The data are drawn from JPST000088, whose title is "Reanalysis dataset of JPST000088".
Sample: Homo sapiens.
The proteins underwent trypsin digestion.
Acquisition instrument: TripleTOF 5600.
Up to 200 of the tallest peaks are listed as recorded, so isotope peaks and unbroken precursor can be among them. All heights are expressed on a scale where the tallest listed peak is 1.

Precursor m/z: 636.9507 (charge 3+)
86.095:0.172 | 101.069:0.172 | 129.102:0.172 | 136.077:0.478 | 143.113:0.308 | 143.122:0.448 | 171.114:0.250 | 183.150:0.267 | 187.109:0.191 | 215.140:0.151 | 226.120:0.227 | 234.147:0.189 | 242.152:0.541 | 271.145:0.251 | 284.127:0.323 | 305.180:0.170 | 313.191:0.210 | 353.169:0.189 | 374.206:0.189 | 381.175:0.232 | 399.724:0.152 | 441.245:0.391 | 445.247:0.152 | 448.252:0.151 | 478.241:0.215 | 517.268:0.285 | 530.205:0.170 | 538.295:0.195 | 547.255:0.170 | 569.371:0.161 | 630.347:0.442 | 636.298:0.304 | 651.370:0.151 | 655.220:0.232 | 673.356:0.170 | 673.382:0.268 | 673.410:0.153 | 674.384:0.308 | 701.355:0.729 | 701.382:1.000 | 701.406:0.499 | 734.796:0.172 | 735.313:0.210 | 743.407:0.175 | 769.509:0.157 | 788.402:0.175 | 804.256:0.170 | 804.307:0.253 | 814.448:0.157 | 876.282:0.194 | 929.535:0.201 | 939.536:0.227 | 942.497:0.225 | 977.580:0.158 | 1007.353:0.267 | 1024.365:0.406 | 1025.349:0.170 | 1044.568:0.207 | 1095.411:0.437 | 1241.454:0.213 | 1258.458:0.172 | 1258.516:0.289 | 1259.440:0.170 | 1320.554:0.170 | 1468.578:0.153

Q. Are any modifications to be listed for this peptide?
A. Yes, record carbamidomethylation on C12.

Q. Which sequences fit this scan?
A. {"GIAAQPLYAGYC[Carbamidomethyl]NHENM": "firm, 99%"}

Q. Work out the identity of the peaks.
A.
242.15  b3+
136.08  Y immonium
1095.41  y9+
1024.37  y8+
441.25  b5+
1007.35  y8-NH3+
171.11  b2+
942.50  b10+
1241.45  y10-NH3+
313.19  b4+
538.30  b6+
374.21  int PLY
86.10  L/I immonium
734.80  y12++
1258.46  y10+
530.21  y4+
814.45  b8+
1468.58  y12+
445.25  int PLYA
651.37  b7+

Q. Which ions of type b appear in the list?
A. b2, b3, b4, b5, b6, b7, b8 and b10.

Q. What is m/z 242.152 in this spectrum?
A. The ion b3+ gives the peak at m/z 242.152; it corresponds to the first 3 residues (GIA), charge 1+.

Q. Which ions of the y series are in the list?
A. y4, y8, y9, y10 and y12.

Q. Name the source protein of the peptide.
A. Beta-hexosaminidase subunit beta (HEXB, P07686), residues 540 to 556.